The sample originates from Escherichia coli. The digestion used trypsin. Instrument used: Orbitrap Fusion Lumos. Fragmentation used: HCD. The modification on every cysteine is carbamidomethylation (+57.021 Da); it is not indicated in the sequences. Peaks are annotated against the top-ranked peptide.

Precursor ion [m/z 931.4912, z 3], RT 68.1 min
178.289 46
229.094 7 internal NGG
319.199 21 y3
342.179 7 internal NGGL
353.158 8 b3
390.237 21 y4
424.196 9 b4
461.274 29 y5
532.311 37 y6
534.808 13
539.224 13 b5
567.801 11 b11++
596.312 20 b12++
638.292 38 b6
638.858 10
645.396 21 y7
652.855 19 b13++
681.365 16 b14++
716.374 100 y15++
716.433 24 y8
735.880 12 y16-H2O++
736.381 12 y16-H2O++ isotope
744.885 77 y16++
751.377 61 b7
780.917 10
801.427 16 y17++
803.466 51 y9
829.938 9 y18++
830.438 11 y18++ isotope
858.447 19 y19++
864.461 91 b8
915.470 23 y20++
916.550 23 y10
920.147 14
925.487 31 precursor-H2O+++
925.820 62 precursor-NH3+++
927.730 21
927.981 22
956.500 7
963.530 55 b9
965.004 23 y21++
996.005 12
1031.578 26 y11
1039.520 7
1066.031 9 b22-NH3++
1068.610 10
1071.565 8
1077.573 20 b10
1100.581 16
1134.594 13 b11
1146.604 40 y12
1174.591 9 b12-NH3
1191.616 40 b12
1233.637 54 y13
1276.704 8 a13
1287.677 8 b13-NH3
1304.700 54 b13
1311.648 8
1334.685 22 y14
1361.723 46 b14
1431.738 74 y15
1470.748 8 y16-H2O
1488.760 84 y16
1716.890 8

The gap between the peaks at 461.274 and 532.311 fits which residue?
The spacing of 71.037 matches alanine (A), whose residue mass is 71.037.

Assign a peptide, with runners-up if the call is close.
SQHADVLIVNGGLGPTSDDLSALAAATAK (99%)

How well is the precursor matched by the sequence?
Theoretical m/z 931.4857; mass error +5.9 ppm.

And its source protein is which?
NMN amidohydrolase-like protein YfaY (yfaY, P77808), residues 58 to 86.